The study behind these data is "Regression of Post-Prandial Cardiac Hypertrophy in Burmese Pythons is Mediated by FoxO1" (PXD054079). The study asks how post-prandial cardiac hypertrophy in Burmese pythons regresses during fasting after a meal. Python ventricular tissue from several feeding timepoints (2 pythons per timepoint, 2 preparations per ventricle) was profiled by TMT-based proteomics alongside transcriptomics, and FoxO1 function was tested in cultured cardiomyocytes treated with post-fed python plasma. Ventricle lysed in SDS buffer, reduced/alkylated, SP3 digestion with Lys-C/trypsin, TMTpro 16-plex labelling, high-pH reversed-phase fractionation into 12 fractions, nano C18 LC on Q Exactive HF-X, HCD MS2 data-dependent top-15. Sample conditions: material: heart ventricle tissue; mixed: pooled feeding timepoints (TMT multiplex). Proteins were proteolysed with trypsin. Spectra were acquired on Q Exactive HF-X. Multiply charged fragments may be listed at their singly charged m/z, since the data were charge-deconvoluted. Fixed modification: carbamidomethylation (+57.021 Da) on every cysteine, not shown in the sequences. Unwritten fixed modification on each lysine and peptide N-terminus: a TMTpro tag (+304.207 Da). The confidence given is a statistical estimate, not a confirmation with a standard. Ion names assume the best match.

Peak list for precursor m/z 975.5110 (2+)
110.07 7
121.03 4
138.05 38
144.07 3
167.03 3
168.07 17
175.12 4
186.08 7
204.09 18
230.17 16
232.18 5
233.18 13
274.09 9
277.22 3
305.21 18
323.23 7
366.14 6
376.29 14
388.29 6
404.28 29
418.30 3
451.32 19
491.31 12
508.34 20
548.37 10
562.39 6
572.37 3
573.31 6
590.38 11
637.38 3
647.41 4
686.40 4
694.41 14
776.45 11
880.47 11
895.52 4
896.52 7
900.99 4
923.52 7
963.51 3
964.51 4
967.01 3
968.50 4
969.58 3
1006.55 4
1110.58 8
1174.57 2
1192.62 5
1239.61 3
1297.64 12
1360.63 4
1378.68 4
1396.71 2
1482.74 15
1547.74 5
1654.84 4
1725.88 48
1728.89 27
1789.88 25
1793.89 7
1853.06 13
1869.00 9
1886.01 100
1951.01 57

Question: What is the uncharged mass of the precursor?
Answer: Applying (m/z − 1.00728) × 2 yields 1949.007 Da.

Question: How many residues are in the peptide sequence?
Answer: Peptide length = 13 residues.

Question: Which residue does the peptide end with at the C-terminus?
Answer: It is lysine (K).

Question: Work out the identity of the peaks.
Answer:
- 305.21: cleaved tag
- 376.29: a1
- 404.28: b1
- 451.32: y1
- 491.31: b2
- 508.34: y2
- 562.39: a3
- 572.37: b3-H2O
- 590.38: b3
- 637.38: y3
- 647.41: b4
- 694.41: y4
- 776.45: b5
- 880.47: y6
- 895.52: a6
- 923.52: b6
- 963.51: y7-CH4SO
- 1006.55: b7-CH4SO
- 1110.58: y8-CH4SO
- 1174.57: y8
- 1192.62: b9-CH4SO
- 1360.63: y10
- 1378.68: b11-CH4SO
- 1482.74: y12-CH4SO

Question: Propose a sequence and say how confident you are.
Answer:
1. VSVGEFM(+15.99)GEGEGK: 99%

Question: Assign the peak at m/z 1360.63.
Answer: The peak at m/z 1360.63 is assigned to y10, which represents the last 10 residues (GEFMGEGEGK), charge 1+.